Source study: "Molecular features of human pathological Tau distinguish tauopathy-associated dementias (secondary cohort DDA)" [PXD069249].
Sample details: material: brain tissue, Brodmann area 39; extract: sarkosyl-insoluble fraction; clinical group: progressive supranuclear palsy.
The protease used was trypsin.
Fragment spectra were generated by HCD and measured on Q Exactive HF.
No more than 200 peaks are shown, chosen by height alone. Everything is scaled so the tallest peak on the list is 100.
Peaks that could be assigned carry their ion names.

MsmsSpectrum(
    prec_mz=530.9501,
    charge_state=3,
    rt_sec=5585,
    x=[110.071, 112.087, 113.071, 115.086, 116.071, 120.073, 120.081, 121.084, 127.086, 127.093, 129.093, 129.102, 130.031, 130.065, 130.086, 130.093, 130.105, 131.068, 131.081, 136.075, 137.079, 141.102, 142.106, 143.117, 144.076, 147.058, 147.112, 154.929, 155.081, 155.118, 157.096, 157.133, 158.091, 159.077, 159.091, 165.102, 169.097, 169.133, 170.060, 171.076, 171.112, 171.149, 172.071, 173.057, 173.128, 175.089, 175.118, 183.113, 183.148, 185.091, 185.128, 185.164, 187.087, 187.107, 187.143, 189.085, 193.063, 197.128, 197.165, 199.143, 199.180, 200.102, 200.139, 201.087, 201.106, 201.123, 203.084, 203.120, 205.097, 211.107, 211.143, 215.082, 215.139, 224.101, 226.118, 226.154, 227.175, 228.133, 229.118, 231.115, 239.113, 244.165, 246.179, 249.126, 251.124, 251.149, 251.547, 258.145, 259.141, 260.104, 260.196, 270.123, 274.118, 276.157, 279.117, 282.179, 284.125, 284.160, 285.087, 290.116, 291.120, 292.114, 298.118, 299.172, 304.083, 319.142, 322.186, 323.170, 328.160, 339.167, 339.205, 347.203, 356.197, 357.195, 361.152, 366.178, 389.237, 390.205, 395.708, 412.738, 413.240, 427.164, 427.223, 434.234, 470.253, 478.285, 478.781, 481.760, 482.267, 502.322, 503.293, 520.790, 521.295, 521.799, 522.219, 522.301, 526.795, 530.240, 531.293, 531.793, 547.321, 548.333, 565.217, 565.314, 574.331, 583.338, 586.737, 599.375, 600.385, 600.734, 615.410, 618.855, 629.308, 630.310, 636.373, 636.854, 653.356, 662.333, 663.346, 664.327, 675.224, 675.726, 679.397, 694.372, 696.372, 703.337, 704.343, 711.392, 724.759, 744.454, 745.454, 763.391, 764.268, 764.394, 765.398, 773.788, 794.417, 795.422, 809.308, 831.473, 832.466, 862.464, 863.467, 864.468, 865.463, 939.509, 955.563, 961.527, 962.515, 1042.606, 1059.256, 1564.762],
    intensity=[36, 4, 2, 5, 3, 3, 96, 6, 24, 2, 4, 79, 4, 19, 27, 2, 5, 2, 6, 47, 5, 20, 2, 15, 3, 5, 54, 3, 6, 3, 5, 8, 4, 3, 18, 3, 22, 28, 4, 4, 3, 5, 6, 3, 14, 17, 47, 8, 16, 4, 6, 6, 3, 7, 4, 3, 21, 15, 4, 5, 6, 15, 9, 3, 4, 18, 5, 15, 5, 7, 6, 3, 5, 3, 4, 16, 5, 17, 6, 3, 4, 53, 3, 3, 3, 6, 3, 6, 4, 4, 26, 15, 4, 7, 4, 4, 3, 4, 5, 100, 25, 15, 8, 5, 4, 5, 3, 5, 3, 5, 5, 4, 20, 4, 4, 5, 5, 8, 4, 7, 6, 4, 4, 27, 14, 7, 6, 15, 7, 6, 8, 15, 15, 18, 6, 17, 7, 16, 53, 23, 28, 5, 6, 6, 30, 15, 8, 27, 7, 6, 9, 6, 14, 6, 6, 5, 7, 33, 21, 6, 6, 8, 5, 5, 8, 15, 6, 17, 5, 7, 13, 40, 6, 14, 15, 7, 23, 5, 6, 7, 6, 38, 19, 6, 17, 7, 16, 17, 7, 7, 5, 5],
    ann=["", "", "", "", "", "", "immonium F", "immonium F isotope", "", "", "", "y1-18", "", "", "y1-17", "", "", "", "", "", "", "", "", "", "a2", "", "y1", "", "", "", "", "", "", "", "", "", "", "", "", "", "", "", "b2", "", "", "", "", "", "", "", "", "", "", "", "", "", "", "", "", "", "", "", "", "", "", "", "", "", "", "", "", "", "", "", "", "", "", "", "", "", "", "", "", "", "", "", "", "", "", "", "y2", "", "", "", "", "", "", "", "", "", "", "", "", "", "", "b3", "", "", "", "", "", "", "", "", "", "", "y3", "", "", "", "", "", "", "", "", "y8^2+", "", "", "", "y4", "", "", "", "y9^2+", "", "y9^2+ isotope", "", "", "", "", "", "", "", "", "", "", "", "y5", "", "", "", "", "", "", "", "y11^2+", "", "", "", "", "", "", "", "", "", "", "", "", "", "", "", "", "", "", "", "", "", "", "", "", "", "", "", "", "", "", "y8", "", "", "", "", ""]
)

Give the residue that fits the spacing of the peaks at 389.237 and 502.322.
A difference of 113.085 is observed; it matches leucine or isoleucine (L/I), residue mass 113.084.

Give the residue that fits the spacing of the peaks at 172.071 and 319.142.
Observed difference: 147.071. Matching residue: phenylalanine (F). Residue mass: 147.068.

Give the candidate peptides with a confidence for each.
- NGFMVSPMKPLEIK	99%
Looks chimeric with: AMGAAQVVVTDLSATR (3+, m/z 530.62): y1 175.118, b2 203.084, b3 260.104, y3 347.203, y4 434.234, b6 530.240, y5 547.321, b7 629.308, y7 763.391, y8 862.464, y9 961.527